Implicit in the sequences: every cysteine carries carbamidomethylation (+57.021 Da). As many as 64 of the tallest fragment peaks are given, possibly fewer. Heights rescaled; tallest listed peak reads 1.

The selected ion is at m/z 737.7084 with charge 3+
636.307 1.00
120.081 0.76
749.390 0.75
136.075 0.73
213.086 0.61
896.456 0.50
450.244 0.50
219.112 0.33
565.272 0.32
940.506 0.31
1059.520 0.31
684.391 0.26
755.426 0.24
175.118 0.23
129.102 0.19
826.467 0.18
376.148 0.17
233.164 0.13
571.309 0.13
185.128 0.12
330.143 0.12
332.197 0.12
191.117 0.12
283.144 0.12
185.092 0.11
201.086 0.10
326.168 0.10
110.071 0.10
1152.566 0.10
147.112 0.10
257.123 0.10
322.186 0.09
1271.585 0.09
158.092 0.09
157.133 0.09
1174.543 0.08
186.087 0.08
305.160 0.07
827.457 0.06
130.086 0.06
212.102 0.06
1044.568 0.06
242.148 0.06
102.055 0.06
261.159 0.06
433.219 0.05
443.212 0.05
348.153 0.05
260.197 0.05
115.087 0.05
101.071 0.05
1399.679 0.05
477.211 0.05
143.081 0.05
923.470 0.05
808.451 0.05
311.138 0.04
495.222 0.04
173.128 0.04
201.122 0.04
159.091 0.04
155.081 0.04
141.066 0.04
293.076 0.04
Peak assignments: 175.118 y1, 322.186 y2, 450.244 y3, 565.272 y4, 636.307 y5, 749.390 y6, 896.456 y7, 1059.520 y8, 1174.543 y9, 571.309 b5, 684.391 b6, 755.426 b7, 826.467 b8, 940.506 b9, 158.092 y1-NH3, 305.160 y2-NH3, 433.219 y3-NH3, 808.451 b8-H2O, 923.470 b9-NH3, 115.087 int(AA-CO), 143.081 int(AA), 157.133 int(LA-CO), 185.092 int(PD-CO), 185.128 int(LA), 186.087 int(AN), 201.086 int(AE), 212.102 int(NP), 213.086 int(PD), 233.164 int(FL-CO), 257.123 int(AAN), 261.159 int(FL), 283.144 int(YF-CO), 311.138 int(YF), 332.197 int(FLA), 376.148 int(PDY), 443.212 int(AEEL), 101.071 Imm-Q, 102.055 Imm-E, 120.081 Imm-F, 136.075 Imm-Y
Candidates, best first:
* KAEELLAANPDYFLADQFR (99%)
PTMs: none
Calculated mass: 2210.1008 Da
Precursor error: +1.2 ppm
Bond coverage: 14 of 18

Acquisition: Digestion was done with trypsin. Recorded on Q Exactive. Fragment m/z values are singly charged equivalents where a charge could be assigned, and as recorded otherwise.